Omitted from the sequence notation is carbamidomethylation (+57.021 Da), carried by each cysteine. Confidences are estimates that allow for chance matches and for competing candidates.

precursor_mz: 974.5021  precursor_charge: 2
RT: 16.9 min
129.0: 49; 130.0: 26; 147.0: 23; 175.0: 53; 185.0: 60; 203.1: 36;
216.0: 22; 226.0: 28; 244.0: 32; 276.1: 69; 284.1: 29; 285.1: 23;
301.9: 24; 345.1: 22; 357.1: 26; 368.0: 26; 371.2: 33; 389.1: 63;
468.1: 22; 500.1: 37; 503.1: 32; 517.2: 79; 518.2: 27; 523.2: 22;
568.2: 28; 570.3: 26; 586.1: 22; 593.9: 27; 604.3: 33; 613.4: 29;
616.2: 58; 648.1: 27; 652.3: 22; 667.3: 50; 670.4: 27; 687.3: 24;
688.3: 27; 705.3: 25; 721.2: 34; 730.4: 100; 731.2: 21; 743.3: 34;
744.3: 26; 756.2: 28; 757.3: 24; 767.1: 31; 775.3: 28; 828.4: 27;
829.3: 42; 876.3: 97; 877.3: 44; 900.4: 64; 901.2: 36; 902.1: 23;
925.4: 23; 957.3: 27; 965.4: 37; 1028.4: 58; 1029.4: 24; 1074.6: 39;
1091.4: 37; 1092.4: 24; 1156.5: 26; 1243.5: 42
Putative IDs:
#1 TTVSNTTSQQAVNVQIEK [very high]
Modified residues: none | Error: -0.6 ppm | Share of listed intensity explained: 56% | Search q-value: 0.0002
Labelled peaks:
129.0: 49 = y1-H2O; 130.0: 26 = ?; 147.0: 23 = y1; 175.0: 53 = a2; 185.0: 60 = b2-H2O; 203.1: 36 = b2;
216.0: 22 = ?; 226.0: 28 = ?; 244.0: 32 = ?; 276.1: 69 = y2; 284.1: 29 = b3-H2O; 285.1: 23 = ?;
301.9: 24 = b3; 345.1: 22 = ?; 357.1: 26 = ?; 368.0: 26 = ?; 371.2: 33 = b4-H2O or y3-H2O; 389.1: 63 = y3 or b4;
468.1: 22 = ?; 500.1: 37 = ?; 503.1: 32 = b5; 517.2: 79 = y4; 518.2: 27 = y4 isotope; 523.2: 22 = ?;
568.2: 28 = ?; 570.3: 26 = ?; 586.1: 22 = b6-H2O; 593.9: 27 = ?; 604.3: 33 = b6; 613.4: 29 = y11-H2O^2;
616.2: 58 = y5; 648.1: 27 = ?; 652.3: 22 = ?; 667.3: 50 = ?; 670.4: 27 = ?; 687.3: 24 = b7-H2O;
688.3: 27 = b7-NH3; 705.3: 25 = b7; 721.2: 34 = ?; 730.4: 100 = y6; 731.2: 21 = y6 isotope; 743.3: 34 = ?;
744.3: 26 = ?; 756.2: 28 = ?; 757.3: 24 = ?; 767.1: 31 = ?; 775.3: 28 = b8-NH3; 828.4: 27 = ?;
829.3: 42 = y7; 876.3: 97 = ?; 877.3: 44 = ?; 900.4: 64 = y8; 901.2: 36 = y8 isotope; 902.1: 23 = ?;
925.4: 23 = ?; 957.3: 27 = ?; 965.4: 37 = parent-H2O^2; 1028.4: 58 = y9; 1029.4: 24 = y9 isotope; 1074.6: 39 = ?;
1091.4: 37 = ?; 1092.4: 24 = ?; 1156.5: 26 = y10; 1243.5: 42 = y11

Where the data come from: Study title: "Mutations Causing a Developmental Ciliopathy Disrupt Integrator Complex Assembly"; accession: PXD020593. Species listed for the study: Drosophila melanogaster and Homo sapiens. The proteins were cleaved with trypsin. Acquisition was done on Orbitrap Fusion. Fragment m/z values are accurate only to about 0.5.